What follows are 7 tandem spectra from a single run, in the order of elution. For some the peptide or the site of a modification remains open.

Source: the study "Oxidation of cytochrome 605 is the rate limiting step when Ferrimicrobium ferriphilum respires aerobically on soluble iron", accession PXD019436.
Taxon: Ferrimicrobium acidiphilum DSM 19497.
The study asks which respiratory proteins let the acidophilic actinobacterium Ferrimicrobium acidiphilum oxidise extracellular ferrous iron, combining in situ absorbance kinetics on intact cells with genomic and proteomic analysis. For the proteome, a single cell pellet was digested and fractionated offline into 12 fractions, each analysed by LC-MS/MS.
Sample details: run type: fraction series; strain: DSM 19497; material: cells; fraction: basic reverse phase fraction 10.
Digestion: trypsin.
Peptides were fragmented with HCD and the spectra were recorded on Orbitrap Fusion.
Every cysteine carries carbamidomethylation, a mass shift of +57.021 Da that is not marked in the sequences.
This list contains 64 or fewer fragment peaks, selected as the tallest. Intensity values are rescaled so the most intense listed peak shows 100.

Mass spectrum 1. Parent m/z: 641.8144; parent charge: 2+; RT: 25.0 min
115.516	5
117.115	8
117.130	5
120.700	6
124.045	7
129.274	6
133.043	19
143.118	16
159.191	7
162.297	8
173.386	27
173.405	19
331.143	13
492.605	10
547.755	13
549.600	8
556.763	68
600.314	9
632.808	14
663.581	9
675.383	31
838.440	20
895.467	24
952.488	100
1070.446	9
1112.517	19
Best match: GLCGGYNSSVIR (highly likely)
Molecular formula: C53H87N17O18S
Monoisotopic mass: 1281.6136 Da
Cleavages seen: 5 of 11
Protein: ATP synthase gamma chain (atpG, A0A0D8FW94)
Annotation:
675.383 → y6
838.440 → y7
895.467 → y8
952.488 → y9
1112.517 → y10
556.763 → y10²⁺
331.143 → b3
547.755 → y10-H2O²⁺
143.118 → a2
632.808 → precursor-H2O²⁺
133.043 → immonium C(cam)

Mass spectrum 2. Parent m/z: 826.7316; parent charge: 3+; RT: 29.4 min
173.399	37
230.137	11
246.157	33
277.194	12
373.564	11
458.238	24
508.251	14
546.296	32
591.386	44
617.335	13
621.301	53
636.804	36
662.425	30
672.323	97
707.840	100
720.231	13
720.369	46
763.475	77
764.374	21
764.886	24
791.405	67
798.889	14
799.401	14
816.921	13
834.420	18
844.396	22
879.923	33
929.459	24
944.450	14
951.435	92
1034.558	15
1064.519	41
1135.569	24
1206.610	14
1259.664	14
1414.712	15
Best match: IGSSHPDHLAAGEAALCAVYPDAR (highly likely)
Molecular formula: C106H164N32O35S
Monoisotopic mass: 2477.1758 Da
Cleavages seen: 11 of 23
Protein: Mycothiol S-conjugate amidase (mca4, A0A0D8FSH4)
Annotation:
246.157 → y2
458.238 → y4
621.301 → y5
720.369 → y6
791.405 → y7
951.435 → y8
1064.519 → y9
1135.569 → y10
1206.610 → y11
944.450 → b9
508.251 → b10²⁺
636.804 → b13²⁺
672.323 → b14²⁺
707.840 → b15²⁺
764.374 → b16²⁺
844.396 → b17²⁺
879.923 → b18²⁺
929.459 → b19²⁺

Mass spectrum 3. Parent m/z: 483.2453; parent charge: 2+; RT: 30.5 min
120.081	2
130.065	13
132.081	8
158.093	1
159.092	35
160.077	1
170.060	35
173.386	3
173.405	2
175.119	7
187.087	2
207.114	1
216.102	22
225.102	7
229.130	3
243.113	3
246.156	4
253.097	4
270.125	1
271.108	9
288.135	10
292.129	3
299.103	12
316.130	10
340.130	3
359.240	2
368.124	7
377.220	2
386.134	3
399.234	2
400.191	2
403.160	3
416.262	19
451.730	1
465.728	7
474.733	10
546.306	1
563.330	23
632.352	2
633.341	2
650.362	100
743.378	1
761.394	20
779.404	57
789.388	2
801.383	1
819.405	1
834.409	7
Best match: WESFGIAR (almost certain)
Molecular formula: C45H64N12O12
Monoisotopic mass: 964.4767 Da
Cleavages seen: 7 of 7
Protein: Aminopeptidase (pepN, A0A0D8FXE1)
Annotation:
175.119 → y1
246.156 → y2
359.240 → y3
416.262 → y4
563.330 → y5
650.362 → y6
779.404 → y7
316.130 → b2
403.160 → b3
158.093 → y1-NH3
229.130 → y2-NH3
399.234 → y4-NH3
546.306 → y5-NH3
632.352 → y6-H2O
633.341 → y6-NH3
761.394 → y7-H2O
288.135 → a2
474.733 → precursor-NH3²⁺
292.129 → internal SFG
120.081 → immonium F
159.092 → immonium W

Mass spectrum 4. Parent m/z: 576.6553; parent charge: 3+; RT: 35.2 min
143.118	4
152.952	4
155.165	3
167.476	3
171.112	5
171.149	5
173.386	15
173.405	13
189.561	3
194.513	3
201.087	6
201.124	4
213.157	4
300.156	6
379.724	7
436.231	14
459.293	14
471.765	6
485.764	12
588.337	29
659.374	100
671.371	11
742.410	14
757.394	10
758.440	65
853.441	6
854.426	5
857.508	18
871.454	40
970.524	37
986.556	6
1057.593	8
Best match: LDKQSVAEVVAELQAK (highly likely)
Molecular formula: C75H130N20O26
Monoisotopic mass: 1726.9465 Da
Cleavages seen: 7 of 15
Protein: Histidine--tRNA ligase (hisS, A0A0D8FTV4)
Annotation:
459.293 → y4
588.337 → y5
659.374 → y6
758.440 → y7
379.724 → y7²⁺
857.508 → y8
986.556 → y9
1057.593 → y10
671.371 → b6
742.410 → b7
871.454 → b8
436.231 → b8²⁺
970.524 → b9
485.764 → b9²⁺
853.441 → b8-H2O
854.426 → b8-NH3
201.124 → a2
143.118 → internal VA-CO
171.112 → internal VA
201.087 → internal AE
300.156 → internal VAE

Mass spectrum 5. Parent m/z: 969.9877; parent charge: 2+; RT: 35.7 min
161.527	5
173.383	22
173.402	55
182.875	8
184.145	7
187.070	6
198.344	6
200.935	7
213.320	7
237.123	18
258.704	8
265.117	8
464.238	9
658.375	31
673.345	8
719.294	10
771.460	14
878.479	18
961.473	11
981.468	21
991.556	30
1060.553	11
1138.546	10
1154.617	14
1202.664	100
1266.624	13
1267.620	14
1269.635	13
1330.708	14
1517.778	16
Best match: TYGTGEQPNLTSLLSETK (highly likely)
Molecular formula: C83H135N21O32
Monoisotopic mass: 1937.9582 Da
Cleavages seen: 6 of 17
Protein: 2-succinyl-6-hydroxy-2, 4-cyclohexadiene-1-carboxylate synthase (menH, A0A0D8FRC3)
Annotation:
464.238 → y4
878.479 → y8
991.556 → y9
1202.664 → y11
1330.708 → y12
265.117 → b2
719.294 → b7-H2O
237.123 → a2
961.473 → precursor-NH3²⁺
187.070 → internal GE

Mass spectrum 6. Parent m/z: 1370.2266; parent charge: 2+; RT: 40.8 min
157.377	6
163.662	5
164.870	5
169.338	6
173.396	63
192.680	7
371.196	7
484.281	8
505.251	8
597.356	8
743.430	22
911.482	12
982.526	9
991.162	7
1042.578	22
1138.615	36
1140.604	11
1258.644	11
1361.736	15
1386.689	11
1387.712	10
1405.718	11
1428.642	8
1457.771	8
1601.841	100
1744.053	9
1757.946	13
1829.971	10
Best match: QLEILGEQAGVPVFSEPTTPVEVATK (highly likely)
Molecular formula: C123H199N29O41
Monoisotopic mass: 2738.4378 Da
Cleavages seen: 10 of 25
Protein: Signal recognition particle protein (ffh, A0A0D8FVN2)
Annotation:
743.430 → y7
1042.578 → y10
1258.644 → y12
1405.718 → y13
1601.841 → y15
1757.946 → y17
371.196 → b3
484.281 → b4
597.356 → b5
911.482 → b8
982.526 → b9
1138.615 → b11
1387.712 → y13-H2O
1361.736 → precursor-NH3²⁺

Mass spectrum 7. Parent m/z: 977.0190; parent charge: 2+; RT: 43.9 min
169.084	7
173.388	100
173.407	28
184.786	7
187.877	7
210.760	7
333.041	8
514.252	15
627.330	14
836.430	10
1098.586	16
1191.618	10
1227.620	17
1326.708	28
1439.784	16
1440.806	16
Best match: DLADVIVETSALSVHDLR (about even)
Annotation:
1098.586 → y10
1227.620 → y11
1326.708 → y12
1439.784 → y13
514.252 → b5
627.330 → b6